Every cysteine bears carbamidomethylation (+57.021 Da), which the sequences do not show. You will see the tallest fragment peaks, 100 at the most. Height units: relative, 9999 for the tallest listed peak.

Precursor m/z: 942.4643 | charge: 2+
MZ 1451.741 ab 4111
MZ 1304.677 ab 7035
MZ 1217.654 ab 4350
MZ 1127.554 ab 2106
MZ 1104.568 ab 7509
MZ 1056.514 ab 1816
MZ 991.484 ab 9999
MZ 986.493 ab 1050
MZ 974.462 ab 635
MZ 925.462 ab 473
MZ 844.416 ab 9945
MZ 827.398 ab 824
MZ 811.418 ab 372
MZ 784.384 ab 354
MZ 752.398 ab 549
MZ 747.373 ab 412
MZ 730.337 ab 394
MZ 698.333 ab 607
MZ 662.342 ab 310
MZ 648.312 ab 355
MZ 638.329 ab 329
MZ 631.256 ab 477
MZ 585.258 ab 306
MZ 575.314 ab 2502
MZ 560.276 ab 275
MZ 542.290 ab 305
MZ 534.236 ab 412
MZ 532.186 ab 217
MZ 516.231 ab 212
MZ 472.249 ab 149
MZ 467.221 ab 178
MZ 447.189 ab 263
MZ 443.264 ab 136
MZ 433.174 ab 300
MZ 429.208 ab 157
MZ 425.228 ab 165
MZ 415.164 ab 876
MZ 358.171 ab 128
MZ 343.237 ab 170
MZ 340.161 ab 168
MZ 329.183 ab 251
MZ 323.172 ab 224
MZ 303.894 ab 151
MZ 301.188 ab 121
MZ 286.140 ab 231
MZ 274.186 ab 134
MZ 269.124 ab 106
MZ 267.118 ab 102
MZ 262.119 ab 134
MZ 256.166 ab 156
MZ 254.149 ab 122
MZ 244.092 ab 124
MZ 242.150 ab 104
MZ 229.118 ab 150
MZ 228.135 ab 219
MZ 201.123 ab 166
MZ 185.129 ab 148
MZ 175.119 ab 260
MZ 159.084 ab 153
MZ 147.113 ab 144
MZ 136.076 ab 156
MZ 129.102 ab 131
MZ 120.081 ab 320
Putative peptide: EVGM(+15.99)FSLLFPGDASLER
Confidence in the match: 99%
Chemical formula: C84H130N20O27S | Calculated monoisotopic mass: 1882.9135 Da | Precursor mass error: +0.3 ppm | Matched intensity: 76% | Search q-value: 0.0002 | Protein match: GMP synthase [glutamine-hydrolyzing] (PPAR00522_LOCUS17703, A0A7S0YS74)
Explained peaks: y1+ +R = 175.12 | y5+ = 575.31 | y8+ +PGD = 844.42 | y9+ +F = 991.48 | y10+ +L = 1104.57 | y11+ +L = 1217.65 | y12+ +S = 1304.68 | y13+ +F = 1451.74 | b2+ +EV = 229.12 | b3+ +G = 286.14 | b4+ +M(+15.99) = 433.17 | y7-NH3+ = 730.34 | y9-NH3+ = 974.46 | b4-H2O+ = 415.16 | a2+ = 201.12 | int. GDA = 244.09 | immonium F = 120.08

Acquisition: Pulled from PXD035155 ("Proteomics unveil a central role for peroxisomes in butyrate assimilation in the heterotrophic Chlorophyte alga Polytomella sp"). The sample material stems from Polytomella sp. SAG 198.80. Conditions of this sample: strain: SAG 198.80; material: cells; medium: HBP medium with butyrate (1 gC/L); time: exponential growth phase. Digestion protease: trypsin. Source instrument: Q Exactive HF.